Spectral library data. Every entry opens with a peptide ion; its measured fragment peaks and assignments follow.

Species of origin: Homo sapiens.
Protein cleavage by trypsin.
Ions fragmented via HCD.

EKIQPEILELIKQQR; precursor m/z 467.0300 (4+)
120.082/226
129.103/218
136.076/104
147.113/142
175.119/122 [y1]
187.145/788
199.109/103
199.181/165
215.140/367
227.103/160
235.039/119
240.135/109 [b2-H2O]
243.135/148
310.177/170
335.209/112
346.073/173
351.168/163
353.219/136 [b3-H2O]
356.219/115 [int. EIL]
364.942/151
393.255/114 [y6++]
422.931/122
423.261/124
431.238/198 [y3]
454.985/233
456.277/174 [y11+++]
457.776/221 [y7++]
481.279/140 [b4-H2O]
493.139/160
514.319/385 [y8++]
559.334/383 [y4]
570.334/117
570.861/262 [y9++]
607.326/328
626.377/106 [y10-H2O++]
672.424/192 [y5]
683.910/114 [y11++]
720.409/999
785.502/157 [y6]
914.541/141 [y7]
How sure: 0.99